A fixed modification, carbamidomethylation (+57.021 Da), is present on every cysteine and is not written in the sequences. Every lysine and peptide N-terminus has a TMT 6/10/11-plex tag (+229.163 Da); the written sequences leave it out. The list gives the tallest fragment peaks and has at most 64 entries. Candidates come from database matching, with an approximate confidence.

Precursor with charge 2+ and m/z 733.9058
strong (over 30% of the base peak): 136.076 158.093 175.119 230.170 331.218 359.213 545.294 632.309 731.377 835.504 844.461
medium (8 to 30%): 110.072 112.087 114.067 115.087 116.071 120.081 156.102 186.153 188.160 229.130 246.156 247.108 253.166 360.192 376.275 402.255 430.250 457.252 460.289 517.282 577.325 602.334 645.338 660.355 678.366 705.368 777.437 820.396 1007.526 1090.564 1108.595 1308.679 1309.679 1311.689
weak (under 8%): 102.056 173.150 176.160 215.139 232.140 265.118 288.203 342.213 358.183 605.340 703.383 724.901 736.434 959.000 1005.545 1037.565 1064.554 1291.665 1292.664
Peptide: EASDVLYTIAR
Est. probability: 0.99
Modifications: only the fixed ones | Chemical formula: C62[13C]4H108N15[15N]O21 | Theoretical neutral mass: 1465.7979 Da | Intensity explained: 67% | Backbone bonds with an ion: 9 of 10 | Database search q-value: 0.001 | Observed mass: 1465.797 Da | Order not fixed by the main ion series: T8-I9
What each peak is:
102.06 imm(E)
112.09 imm(R-NH3)
136.08 imm(Y)
158.09 y1-NH3
175.12 y1
215.14 int(TI)
229.13 y2-NH3
230.17 whole tag
246.16 y2
247.11 int(YT-H2O)
265.12 int(YT)
331.22 a1
342.21 y3-NH3
359.21 b1
402.26 a2
430.25 b2
460.29 y4
517.28 b3
605.34 y5-H2O
632.31 b4
703.38 a5
724.90 p-H2O++
731.38 b5
736.43 y6
835.50 y7
844.46 b6
1007.53 b7
1037.57 y9
1090.56 b8-H2O
1108.60 y10

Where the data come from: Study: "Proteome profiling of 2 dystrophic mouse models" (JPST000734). The sample derives from Mus musculus. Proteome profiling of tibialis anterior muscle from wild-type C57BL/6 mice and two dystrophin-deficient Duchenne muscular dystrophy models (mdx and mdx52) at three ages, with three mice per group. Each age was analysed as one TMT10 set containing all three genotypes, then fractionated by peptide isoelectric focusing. Recorded for this sample: strain: C57BL/6 background; material: tibialis anterior muscle; health: mixed: healthy and Duchenne muscular dystrophy models; time: 16 weeks of age; multiplexed genotypes: wild type, mdx, mdx52 (3 mice each); fraction: IEF fraction 32. Digested with trypsin. The mass spectrometer used was Q Exactive, with HCD as the fragmentation method.